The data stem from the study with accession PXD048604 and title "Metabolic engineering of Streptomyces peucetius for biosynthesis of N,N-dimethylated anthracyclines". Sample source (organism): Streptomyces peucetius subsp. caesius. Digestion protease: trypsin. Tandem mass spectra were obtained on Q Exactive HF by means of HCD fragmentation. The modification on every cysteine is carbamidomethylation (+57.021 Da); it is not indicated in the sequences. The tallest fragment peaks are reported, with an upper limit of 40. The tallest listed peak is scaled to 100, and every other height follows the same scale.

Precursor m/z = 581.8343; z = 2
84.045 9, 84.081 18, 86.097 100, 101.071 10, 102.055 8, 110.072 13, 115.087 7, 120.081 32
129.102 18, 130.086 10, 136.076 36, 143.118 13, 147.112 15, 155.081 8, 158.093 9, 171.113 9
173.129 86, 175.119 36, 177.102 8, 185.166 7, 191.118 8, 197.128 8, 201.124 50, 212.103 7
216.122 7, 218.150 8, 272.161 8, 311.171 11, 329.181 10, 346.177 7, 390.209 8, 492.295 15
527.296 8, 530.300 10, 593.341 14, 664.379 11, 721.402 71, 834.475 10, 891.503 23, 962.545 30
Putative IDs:
  SLAGLGATAFVR (confidence 99%)
Modifications: none; Molecular formula: C52H87N15O15; Cleavages seen: 8 of 11; Measured neutral mass: 1161.654 Da; Residues the ladder does not order: S1-L2, A9-V11
What each peak is:
175.119 → y1
492.295 → y4
593.341 → y5
664.379 → y6
721.402 → y7
834.475 → y8
891.503 → y9
962.545 → y10
201.124 → b2
272.161 → b3
329.181 → b4
158.093 → y1-NH3
311.171 → b4-H2O
173.129 → a2
143.118 → int. GL-CO
171.113 → int. GL
86.097 → imm. L/I
120.081 → imm. F